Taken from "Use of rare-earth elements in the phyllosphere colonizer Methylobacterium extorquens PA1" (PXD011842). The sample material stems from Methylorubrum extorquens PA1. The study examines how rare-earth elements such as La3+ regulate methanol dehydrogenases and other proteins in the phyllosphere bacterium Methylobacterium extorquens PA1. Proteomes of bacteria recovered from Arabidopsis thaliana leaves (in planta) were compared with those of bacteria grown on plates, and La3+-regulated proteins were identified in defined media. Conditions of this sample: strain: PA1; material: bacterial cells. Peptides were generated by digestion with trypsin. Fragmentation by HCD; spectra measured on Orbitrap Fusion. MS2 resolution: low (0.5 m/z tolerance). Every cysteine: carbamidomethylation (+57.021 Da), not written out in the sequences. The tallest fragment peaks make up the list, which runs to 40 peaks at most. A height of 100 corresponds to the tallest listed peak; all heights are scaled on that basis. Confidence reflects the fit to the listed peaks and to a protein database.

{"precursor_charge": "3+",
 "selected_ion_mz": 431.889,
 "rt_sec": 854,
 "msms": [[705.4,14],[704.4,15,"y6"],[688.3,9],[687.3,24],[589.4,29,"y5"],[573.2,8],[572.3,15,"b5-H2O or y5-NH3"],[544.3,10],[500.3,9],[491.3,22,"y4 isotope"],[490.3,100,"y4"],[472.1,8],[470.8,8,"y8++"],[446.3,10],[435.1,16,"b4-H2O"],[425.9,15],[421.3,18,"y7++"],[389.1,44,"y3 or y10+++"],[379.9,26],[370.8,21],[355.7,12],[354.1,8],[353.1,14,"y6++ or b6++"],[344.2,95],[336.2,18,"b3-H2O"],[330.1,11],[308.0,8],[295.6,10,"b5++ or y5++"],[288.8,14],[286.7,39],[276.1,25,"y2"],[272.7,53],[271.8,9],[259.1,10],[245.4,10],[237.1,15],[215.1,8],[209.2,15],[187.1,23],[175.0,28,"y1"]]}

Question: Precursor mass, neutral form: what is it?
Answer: That works out to 1292.645 Da: (m/z − 1.00728) × 3.

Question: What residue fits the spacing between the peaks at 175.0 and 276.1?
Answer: Here the gap is 101.1, a match for threonine (T) with its residue mass of 101.0.

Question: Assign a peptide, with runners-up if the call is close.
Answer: ESHVHDVTITR (very high, 99%)

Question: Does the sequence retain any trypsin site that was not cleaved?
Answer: No, none.